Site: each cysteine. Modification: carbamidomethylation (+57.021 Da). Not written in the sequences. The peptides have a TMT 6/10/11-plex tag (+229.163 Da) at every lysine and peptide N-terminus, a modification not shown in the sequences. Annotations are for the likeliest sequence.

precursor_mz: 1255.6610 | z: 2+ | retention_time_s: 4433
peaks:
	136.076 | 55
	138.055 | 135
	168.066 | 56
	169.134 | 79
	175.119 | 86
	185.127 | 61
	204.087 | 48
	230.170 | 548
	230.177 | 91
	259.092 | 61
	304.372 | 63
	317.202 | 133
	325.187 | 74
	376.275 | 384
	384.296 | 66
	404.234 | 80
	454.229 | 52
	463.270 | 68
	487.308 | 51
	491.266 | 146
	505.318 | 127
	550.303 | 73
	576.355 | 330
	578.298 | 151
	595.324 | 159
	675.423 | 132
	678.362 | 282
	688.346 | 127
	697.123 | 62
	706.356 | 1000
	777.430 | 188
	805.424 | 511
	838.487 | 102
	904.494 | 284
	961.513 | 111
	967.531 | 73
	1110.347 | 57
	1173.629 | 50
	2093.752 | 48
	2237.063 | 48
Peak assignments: y(1) = 376.275; y(2) = 505.318; y(3) = 576.355; y(4) = 675.423; y(5) = 838.487; y(6) = 967.531; b(1) = 317.202; b(2) = 404.234; b(3) = 491.266; b(4) = 578.298; b(5) = 706.356; b(6) = 805.424; b(7) = 904.494; b(8) = 961.513; y(2)-H2O = 487.308; b(5)-H2O = 688.346; a(3) = 463.270; a(4) = 550.303; a(5) = 678.362; a(6) = 777.430; internal-EE = 259.092; internal-PVQ = 325.187; internal-PVQE = 454.229; immonium Y = 136.076; intact tag = 230.170
Putative peptide: SSSSQVVGPVQEEEYVAEK
Assignment confidence: 0.99
PTMs: only the fixed ones | Precursor mass error: +4.8 ppm | Bond coverage: 14 of 18 | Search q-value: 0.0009 | Organism: Homo sapiens | Neutral mass: 2509.307 Da | Residues the ladder does not order: P9-E13

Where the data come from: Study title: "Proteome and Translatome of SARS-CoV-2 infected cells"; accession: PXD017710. Organism(s): Homo sapiens. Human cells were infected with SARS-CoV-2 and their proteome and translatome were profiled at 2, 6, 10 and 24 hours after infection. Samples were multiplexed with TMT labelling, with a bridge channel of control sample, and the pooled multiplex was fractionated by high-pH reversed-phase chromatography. Sample details: run type: fraction series; material: cells; fraction: 1. Enzyme: trypsin. The instrument was Q Exactive HF, and the fragmentation method was HCD.